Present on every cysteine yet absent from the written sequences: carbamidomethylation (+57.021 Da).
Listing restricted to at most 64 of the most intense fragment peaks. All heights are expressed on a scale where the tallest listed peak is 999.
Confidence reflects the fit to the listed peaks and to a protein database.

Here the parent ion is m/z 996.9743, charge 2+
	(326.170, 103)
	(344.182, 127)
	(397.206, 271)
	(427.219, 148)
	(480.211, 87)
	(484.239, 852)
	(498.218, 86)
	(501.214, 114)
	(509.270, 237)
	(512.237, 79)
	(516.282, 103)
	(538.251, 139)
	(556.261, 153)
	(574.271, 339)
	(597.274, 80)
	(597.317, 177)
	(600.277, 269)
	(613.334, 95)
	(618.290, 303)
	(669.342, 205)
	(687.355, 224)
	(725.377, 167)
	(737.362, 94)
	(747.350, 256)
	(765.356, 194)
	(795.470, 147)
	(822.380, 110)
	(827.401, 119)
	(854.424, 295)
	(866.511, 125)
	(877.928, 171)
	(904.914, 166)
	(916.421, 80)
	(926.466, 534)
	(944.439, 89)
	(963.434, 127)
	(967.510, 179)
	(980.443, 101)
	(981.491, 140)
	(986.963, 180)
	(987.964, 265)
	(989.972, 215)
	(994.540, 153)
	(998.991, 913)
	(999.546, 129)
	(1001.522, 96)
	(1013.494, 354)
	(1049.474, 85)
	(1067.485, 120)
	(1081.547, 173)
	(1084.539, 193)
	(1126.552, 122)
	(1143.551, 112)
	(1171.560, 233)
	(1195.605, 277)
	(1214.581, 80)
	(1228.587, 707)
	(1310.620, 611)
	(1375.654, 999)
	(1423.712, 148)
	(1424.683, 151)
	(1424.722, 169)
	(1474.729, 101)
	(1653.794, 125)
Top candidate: LACSSVFGSASGFTDM[Oxidation]LVK, 90%
Modified residues: oxidation on M16
Calculated mass: 1991.9333 Da
Intensity explained: 37%
Bond coverage: 8 of 18
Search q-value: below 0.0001
Precursor neutral mass: 1991.934 Da
Peak labels:
y13	1375.654
y12	1228.587
y8	926.466
y9	1013.494
b6	618.290
b6-H2O	600.277
precursor-H2O 2+	987.964
b7-H2O	747.350
y11	1171.560
b7	765.356
y10	1084.539
y17 2+	904.914
b11	1067.485
b5-H2O	501.214
b8	822.380
b10	980.443
y14	1474.729
a7	737.362
b11-H2O	1049.474

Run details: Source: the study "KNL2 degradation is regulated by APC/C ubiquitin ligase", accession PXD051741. Sample organism: Arabidopsis thaliana. Sample conditions: extract: IgG bead affinity purification, in-gel tryptic digest. Protein digestion was performed with trypsin. The mass spectrometer was maXis.